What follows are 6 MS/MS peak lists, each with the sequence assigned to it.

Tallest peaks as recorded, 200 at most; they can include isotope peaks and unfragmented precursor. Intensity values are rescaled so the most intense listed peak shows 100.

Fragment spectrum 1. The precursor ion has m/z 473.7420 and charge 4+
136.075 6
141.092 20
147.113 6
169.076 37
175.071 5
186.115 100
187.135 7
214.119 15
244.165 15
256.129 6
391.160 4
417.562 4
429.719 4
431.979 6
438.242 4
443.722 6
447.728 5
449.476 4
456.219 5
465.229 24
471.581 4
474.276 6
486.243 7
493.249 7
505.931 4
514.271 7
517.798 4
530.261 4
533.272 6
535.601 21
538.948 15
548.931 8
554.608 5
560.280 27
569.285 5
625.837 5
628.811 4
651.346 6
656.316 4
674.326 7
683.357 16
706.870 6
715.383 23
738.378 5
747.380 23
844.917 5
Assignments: 147.113 y1 +K, 244.165 y2 +P, 517.798 y8^2, 625.837 y10^2 +SE, 417.562 y10^3, 683.357 y11^2 +D, 747.380 y12^2 +Q, 560.280 y14^3 +GQ, 214.119 b2 +NV, 651.346 y11-64^2, 715.383 y12-64^2, 738.378 y12-18^2
Suggested sequence: NVGQQDSEKRM(+15.99)LVM(+15.99)PK
Match confidence: strong
Close rivals: none found

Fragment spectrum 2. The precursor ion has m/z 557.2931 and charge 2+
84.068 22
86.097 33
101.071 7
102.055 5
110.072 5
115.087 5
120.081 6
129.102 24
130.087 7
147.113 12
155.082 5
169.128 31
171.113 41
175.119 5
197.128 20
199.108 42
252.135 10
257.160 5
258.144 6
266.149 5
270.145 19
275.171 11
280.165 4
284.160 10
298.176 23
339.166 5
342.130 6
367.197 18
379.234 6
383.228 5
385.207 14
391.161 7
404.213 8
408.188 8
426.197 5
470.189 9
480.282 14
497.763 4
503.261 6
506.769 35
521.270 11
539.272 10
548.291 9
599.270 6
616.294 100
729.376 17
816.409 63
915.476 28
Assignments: 147.113 y1 +K, 275.171 y2 +Q, 404.213 y3 +E, 616.294 y5 +PD, 729.376 y6 +I, 816.409 y7 +S, 915.476 y8 +V, 506.769 y9^2 +P, 199.108 b2 +TP, 298.176 b3 +V, 385.207 b4 +S, 129.102 y1-18, 130.087 y1-17, 257.160 y2-18, 258.144 y2-17, 599.270 y5-17, 497.763 y9-18^2, 280.165 b3-18, 367.197 b4-18, 480.282 b5-18, 171.113 a2, 548.291 prec-18^2, 197.128 int(PV), 266.149 int(PVS-18), 284.160 int(PVS), 342.130 int(PDE), 470.189 int(PDEQ), 86.097 L/I immonium, 101.071 Q immonium, 102.055 E immonium
Suggested sequence: TPVSIPDEQK
Match confidence: very strong
Close rivals: none found

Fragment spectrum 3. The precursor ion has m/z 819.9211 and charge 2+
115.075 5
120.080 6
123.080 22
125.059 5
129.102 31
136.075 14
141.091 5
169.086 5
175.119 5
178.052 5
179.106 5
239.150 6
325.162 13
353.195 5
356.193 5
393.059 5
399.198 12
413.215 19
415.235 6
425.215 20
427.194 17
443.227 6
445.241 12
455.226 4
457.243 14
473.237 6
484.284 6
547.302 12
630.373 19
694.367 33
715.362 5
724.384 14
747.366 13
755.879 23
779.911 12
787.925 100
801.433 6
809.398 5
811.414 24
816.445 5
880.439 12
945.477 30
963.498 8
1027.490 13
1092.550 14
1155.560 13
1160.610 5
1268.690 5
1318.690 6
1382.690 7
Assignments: 547.302 y4, 694.367 y5 +F, 809.398 y6 +D, 880.439 y7 +A, 1027.490 y8 +F, 1155.560 y9 +Q, 1382.690 y11 +NI, 755.879 y12^2 +Q, 484.284 b4, 945.477 b8, 473.237 b8^2, 1092.550 b9 +F, 129.102 y1-18, 630.373 y5-64, 963.498 y8-64, 1318.690 y11-64, 747.366 y12-17^2, 239.150 b2-18, 353.195 b3-18, 787.925 prec-64^2, 811.414 prec-17^2, 356.193 int(QNI), 120.080 F immonium
Suggested sequence: KQNIQFADFPM(+15.99)RK
Match confidence: strong
Close rivals: none found

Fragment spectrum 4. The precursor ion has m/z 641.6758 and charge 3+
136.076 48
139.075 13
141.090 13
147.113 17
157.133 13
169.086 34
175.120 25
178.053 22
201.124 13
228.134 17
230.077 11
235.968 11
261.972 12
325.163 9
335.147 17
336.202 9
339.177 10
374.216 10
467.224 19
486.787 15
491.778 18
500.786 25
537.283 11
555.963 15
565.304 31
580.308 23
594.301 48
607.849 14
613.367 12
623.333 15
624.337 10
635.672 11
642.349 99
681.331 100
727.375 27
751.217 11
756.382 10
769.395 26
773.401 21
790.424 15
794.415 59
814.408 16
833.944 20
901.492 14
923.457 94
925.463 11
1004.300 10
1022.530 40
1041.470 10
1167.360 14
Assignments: 175.120 y1 +R, 374.216 y3 +AQ, 537.283 y4 +Y, 594.301 y5 +G, 681.331 y6 +S, 794.415 y7 +L, 923.457 y8 +E, 1022.530 y9 +V, 769.395 y13^2, 555.963 y14^3 +K, 613.367 b6, 773.401 b7 +C(+57.02), 901.492 b8 +K, 500.786 b9^2 +V, 565.304 b10^2 +E, 756.382 b7-17, 491.778 b9-18^2, 635.672 prec-18^3, 201.124 int(LS), 228.134 int(LN), 136.076 Y immonium
Suggested sequence: SGIKLNC(+57.02)KVELSGYAQR
Match confidence: very strong
Close rivals: none found

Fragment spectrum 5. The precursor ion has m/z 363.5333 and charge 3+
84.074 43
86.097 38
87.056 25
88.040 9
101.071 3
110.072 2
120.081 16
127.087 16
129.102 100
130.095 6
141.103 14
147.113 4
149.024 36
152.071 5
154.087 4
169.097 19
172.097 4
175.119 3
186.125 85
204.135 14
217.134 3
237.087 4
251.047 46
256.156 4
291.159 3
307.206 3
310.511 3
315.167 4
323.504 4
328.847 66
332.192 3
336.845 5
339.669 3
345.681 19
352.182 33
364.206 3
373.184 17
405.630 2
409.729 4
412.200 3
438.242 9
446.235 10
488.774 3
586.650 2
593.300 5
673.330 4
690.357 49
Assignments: 147.113 y1 +K, 204.135 y2 +G, 332.192 y3 +Q, 446.235 y4 +N, 593.300 y5 +F, 690.357 y6 +P, 345.681 y6^2, 409.729 y7^2 +K, 438.242 y8^2 +G, 129.102 y1-18, 315.167 y3-17, 673.330 y6-17, 87.056 a1, 186.125 a2, 101.071 Q immonium, 120.081 F immonium
Suggested sequence: NVGKPFNQGK
Match confidence: very strong
Close rivals: none found

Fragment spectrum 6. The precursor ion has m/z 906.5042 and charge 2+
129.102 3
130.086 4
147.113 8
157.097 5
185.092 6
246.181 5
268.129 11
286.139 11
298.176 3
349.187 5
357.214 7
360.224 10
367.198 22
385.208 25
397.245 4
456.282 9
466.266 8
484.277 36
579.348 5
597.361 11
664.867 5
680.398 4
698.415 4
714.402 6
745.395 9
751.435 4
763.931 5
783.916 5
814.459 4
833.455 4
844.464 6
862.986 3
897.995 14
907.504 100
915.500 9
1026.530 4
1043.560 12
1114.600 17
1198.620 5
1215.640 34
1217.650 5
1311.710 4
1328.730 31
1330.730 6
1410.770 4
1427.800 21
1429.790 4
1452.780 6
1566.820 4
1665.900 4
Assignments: 147.113 y1 +K, 246.181 y2 +V, 360.224 y3 +N, 745.395 y6 +RND, 844.464 y7 +V, 915.500 y8 +A, 1043.560 y9 +Q, 1114.600 y10 +A, 1215.640 y11 +T, 1328.730 y12 +I, 664.867 y12^2, 1427.800 y13 +V, 714.402 y13^2, 763.931 y14^2 +V, 814.459 y15^2 +T, 862.986 y16^2 +P, 185.092 b2 +SP, 286.139 b3 +T, 385.208 b4 +V, 484.277 b5 +V, 597.361 b6 +I, 698.415 b7 +T, 1452.780 b14, 1566.820 b15 +N, 783.916 b15^2, 1665.900 b16 +V, 833.455 b16^2, 129.102 y1-18, 130.086 y1-17, 1026.530 y9-17, 1198.620 y11-17, 1311.710 y12-17, 1410.770 y13-17, 268.129 b3-18, 367.198 b4-18, 466.266 b5-18, 579.348 b6-18, 680.398 b7-18, 751.435 b8-18, 157.097 a2, 357.214 a4, 456.282 a5, 897.995 prec-17^2, 298.176 int(PTV), 397.245 int(PTVV)
Suggested sequence: SPTVVITAQAVRNDNVK
Match confidence: very strong
Close rivals: none found

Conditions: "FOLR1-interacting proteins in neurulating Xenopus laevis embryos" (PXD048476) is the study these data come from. Organism(s): Xenopus laevis. Stage 16 embryo lysates; FOLR1 immunoprecipitation with cross-linked protein G beads; short SDS-PAGE run; in-gel trypsin digestion; nanoLC C18 separation on Q Exactive Plus; top 15 HCD data-dependent acquisition; X! Tandem search. Digested with trypsin.